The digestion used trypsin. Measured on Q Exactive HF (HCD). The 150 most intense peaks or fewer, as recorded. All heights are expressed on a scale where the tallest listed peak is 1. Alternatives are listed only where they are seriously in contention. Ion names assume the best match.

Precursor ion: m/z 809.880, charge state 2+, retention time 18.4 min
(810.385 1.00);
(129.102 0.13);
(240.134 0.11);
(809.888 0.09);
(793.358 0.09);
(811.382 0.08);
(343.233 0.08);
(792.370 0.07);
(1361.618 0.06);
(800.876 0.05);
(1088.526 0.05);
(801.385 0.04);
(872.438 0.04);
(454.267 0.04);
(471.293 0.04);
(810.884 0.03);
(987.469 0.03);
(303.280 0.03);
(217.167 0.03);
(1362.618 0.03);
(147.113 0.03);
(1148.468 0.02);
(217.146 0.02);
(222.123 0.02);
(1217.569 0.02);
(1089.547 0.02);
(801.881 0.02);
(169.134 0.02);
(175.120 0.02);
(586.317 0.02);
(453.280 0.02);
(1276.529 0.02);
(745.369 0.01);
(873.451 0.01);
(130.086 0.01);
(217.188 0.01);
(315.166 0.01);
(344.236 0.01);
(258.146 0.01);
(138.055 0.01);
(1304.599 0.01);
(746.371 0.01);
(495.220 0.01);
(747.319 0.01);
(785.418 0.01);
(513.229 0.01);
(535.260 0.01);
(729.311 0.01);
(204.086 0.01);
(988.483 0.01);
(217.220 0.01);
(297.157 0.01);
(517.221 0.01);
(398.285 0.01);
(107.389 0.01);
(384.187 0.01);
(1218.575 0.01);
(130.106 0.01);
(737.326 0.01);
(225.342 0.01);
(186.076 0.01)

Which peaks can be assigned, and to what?
y(1) = 147.113; y(3) = 343.233; y(4) = 471.293; y(5) = 586.317; y(7) = 785.418; y(8) = 872.438; y(9) = 987.469; y(10) = 1088.526; y(11) = 1217.569; y(12) = 1304.599; y(13) = 1361.618; y(14)++ = 745.369; b(2) = 258.146; b(3) = 315.166; b(7) = 747.319; b(10)++ = 517.221; b(11) = 1148.468; b(12) = 1276.529; y(1)-H2O = 129.102; y(1)-NH3 = 130.086; y(4)-H2O = 453.280; y(4)-NH3 = 454.267; b(2)-H2O = 240.134; b(3)-H2O = 297.157; b(4)-H2O = 384.187; b(5)-H2O = 513.229; b(7)-H2O = 729.311; precursor-H2O++ = 800.876; y(1)-H2O isotope = 130.106; y(3) isotope = 344.236; y(11) isotope = 1218.575; y(13) isotope = 1362.618

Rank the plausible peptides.
EKGSETDSAQDQPVK
Assignment confidence: 0.99